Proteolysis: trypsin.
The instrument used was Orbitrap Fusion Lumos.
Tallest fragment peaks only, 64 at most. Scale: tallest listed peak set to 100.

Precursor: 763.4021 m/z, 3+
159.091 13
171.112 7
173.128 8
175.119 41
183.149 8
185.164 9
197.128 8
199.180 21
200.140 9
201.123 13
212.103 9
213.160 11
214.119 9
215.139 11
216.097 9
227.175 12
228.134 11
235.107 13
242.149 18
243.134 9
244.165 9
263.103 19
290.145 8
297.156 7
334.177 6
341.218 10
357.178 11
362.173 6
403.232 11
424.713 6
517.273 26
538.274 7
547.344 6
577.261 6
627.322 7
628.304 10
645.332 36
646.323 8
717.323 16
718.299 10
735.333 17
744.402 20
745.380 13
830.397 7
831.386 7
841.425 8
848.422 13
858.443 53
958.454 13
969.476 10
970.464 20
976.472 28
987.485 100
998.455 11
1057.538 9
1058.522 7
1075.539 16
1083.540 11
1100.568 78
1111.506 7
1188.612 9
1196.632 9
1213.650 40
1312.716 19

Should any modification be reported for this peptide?
None.

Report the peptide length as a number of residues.
20 residues.

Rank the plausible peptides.
1. FDVNTSAIQVLIENVQNLDR [99%]

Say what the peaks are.
987.485: y8 | 1100.568: y9 | 858.443: y7 | 175.119: y1 | 1213.650: y10 | 645.332: y5 | 976.472: b9 | 517.273: y4 | 199.180: int. LI-CO | 744.402: y6 | 970.464: y8-NH3 | 1312.716: y11 | 263.103: b2 | 242.149: int. IQ | 735.333: b7 | 1075.539: b10 | 717.323: b7-H2O | 958.454: b9-H2O | 235.107: a2 | 848.422: b8 | 227.175: int. LI | 357.178: int. IEN | 1083.540: y9-NH3 | 213.160: int. VL | 228.134: int. QV | 215.139: int. IE-CO | 403.232: y3 | 341.218: int. IQV | 718.299: b7-NH3 | 969.476: y8-H2O | 628.304: y5-NH3 | 200.140: int. QV-CO | 243.134: int. IE | 214.119: int. VN | 1057.538: b10-H2O | 1196.632: y10-NH3 | 185.164: int. VL-CO | 216.097: int. NT | 290.145: y2 | 1058.522: b10-NH3 | 627.322: y5-H2O | 830.397: b8-H2O | 831.386: b8-NH3 | 577.261: b5 | 334.177: a3 | 362.173: b3

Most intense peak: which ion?
It is y8 at m/z 987.485: the last 8 residues (ENVQNLDR), charge 1+.

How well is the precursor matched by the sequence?
Expected m/z 763.4009; deviation +1.6 ppm.

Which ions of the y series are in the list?
y1, y2, y3, y4, y5, y6, y7, y8, y9, y10 and y11.